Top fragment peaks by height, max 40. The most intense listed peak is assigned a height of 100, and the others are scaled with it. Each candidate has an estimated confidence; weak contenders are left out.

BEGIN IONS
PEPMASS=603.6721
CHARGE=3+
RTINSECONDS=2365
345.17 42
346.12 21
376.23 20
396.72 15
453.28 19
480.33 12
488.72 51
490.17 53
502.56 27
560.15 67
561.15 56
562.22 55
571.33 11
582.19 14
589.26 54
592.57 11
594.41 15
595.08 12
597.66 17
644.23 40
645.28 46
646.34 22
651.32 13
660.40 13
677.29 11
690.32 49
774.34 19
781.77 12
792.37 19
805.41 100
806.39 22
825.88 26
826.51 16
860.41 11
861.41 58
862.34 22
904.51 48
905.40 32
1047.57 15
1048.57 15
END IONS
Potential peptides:
* FK(+229.16)GDDIVDTVTLTR (prob. 0.99)
Bond coverage: 7 of 13
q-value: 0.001
From protein: Elongation factor P-like protein (yeiP, P0A6P0)
Location: 56-69
Protein's organism: Escherichia coli
Precursor neutral mass: 1807.994 Da
Assignments:
490.17 y4
589.26 y5
690.32 y6
805.41 y7
904.51 y8
677.29 b4
792.37 b5
396.72 b5^2+
502.56 b7^2+
560.15 b8^2+
660.40 b10^2+
571.33 y5-H2O
774.34 b5-H2O
651.32 b10-H2O^2+
597.66 p-H2O^3+
806.39 y7 isotope

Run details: The analysed material came from Escherichia coli. The sample: strain: DH5-alpha; material: cell lysate digest; medium: LB broth. Digest: trypsin. Recorded with CID fragmentation (instrument: Orbitrap Fusion). MS2 resolution: low (0.5 m/z tolerance).